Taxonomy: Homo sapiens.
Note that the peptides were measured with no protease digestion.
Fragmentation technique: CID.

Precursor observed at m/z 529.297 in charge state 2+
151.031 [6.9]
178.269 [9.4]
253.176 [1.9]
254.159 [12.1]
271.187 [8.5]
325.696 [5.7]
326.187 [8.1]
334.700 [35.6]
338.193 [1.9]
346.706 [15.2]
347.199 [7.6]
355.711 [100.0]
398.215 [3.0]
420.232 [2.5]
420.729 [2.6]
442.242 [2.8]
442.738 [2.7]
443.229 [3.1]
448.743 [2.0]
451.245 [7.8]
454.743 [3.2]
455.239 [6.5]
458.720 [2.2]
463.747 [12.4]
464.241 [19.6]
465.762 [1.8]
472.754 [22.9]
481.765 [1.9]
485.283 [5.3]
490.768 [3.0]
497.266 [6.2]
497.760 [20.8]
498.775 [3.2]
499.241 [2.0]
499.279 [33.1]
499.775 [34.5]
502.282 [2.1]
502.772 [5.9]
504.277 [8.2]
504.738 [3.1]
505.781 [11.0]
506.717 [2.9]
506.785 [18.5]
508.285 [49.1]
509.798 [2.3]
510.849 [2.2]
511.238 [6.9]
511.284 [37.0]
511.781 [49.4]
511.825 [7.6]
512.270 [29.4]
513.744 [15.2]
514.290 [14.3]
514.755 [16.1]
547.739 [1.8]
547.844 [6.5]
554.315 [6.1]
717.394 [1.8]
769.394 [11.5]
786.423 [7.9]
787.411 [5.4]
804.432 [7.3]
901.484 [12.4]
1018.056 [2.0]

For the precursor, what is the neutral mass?
From (m/z − 1.00728) × 2 we get 1056.579 Da.

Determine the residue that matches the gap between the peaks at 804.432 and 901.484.
It works out to 97.052, which fits proline (P) (residue mass 97.053).

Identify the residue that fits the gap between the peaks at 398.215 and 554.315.
The two peaks differ by 156.100; this matches arginine (R), residue mass 156.101.

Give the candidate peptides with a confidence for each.
RPSGRRESL (prob. 0.99)

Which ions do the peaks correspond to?
504.28 -> y4 | 717.39 -> y6 | 804.43 -> y7 | 901.48 -> y8 | 451.25 -> y8^2+ | 254.16 -> b2 | 398.22 -> b4 | 554.32 -> b5 | 355.71 -> b6^2+ | 420.23 -> b7^2+ | 463.75 -> b8^2+ | 786.42 -> y7-18 | 787.41 -> y7-17 | 442.24 -> y8-18^2+ | 346.71 -> b6-18^2+ | 347.20 -> b6-17^2+ | 454.74 -> b8-18^2+ | 455.24 -> b8-17^2+